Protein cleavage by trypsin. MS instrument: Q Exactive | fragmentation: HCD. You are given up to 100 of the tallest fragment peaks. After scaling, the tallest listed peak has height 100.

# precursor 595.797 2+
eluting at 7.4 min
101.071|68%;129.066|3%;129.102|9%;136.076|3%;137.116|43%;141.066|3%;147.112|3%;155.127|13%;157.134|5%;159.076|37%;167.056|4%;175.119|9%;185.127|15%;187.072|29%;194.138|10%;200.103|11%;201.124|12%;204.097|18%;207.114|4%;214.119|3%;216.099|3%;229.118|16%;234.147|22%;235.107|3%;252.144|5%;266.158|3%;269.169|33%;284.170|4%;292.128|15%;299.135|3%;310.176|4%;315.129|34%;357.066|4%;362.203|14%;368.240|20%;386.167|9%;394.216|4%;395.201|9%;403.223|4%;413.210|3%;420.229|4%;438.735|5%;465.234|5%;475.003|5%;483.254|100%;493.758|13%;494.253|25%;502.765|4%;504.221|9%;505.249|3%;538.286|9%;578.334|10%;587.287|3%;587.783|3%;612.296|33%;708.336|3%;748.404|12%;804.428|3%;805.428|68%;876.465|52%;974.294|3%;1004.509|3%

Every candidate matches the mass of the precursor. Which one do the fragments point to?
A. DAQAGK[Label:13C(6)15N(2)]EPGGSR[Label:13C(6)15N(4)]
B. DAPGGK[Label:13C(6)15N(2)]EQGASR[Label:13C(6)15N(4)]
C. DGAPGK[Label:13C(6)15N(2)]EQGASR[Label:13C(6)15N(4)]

Option A.

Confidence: 0.99
Marked peaks: 185.127 y1 +R[Label:13C(6)15N(4)]; 483.254 y5; 612.296 y6 +E; 748.404 y7 +K[Label:13C(6)15N(2)]; 805.428 y8 +G; 403.223 y8^2; 876.465 y9 +A; 438.735 y9^2; 1004.509 y10 +Q; 502.765 y10^2; 538.286 y11^2 +A; 187.072 b2 +DA; 315.129 b3 +Q; 386.167 b4 +A; 708.336 b7 +GK[Label:13C(6)15N(2)]E; 394.216 y8-H2O^2; 493.758 y10-H2O^2; 494.253 y10-NH3^2; 159.076 a2; 587.287 precursor-NH3^2; 129.066 int(AG); 194.138 int(GK[Label:13C(6)15N(2)]); 200.103 int(AQ); 266.158 int(K[Label:13C(6)15N(2)]E); 299.135 int(PGGS); 420.229 int(GK[Label:13C(6)15N(2)]EP); 101.071 imm Q